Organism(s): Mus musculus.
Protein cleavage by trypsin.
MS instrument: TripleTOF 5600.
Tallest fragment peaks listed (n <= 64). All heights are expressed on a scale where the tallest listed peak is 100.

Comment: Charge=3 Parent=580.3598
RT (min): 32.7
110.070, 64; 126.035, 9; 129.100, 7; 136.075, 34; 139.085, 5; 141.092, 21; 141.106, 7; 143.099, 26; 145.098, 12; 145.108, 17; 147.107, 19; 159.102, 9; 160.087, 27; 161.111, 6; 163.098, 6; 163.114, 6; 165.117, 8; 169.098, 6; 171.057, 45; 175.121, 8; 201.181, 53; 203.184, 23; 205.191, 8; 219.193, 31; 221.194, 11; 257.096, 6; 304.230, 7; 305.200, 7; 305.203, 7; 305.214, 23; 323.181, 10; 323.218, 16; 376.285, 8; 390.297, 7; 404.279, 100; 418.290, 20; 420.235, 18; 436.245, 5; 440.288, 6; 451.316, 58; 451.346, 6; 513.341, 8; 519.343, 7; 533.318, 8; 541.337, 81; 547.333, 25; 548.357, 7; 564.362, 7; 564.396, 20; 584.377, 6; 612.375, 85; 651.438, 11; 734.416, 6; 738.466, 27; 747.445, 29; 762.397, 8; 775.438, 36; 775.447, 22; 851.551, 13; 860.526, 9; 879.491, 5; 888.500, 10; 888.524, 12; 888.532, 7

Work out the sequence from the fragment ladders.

Precursor at m/z 580.3598 and 3+, hence neutral mass 1738.058 Da.

y series, read from the C-terminus, beginning at water plus a proton (19.018):
y1 451.316: +432.298 = K(+304.21)
y2 564.396: +113.080 = L/I
y3 651.438: +87.042 = S
y4 738.466: +87.028 = S
y5 851.551: +113.085 = L/I
Interval from the last y ion to the full peptide (MH+): 887.51 = residues left unassigned

Starting from a proton (1.007), the b series reads from the N-terminus:
b1 404.279: +403.272 = V with the terminal +304.21
b2 541.337: +137.058 = H
b3 612.375: +71.038 = A
b4 775.438: +163.063 = Y
b5 888.524: +113.086 = L/I

The peptide that matches is [iTRAQ8plex]-VHAYIISSLK[iTRAQ8plex], with a calculated mass of 1738.060 Da. The mass differences alone cannot distinguish L from I.

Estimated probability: 0.99
What each peak is: immonium H 110.070 | immonium Y 136.075 | cleaved tag 305.214 | a1 376.285 | b1 404.279 | y1 451.316 | a2 513.341 | b2 541.337 | y7(2+) 564.362 | y2 564.396 | a3 584.377 | b3 612.375 | y3 651.438 | y4 738.466 | a4 747.445 | b4 775.438 | y5 851.551 | a5 860.526 | b5 888.524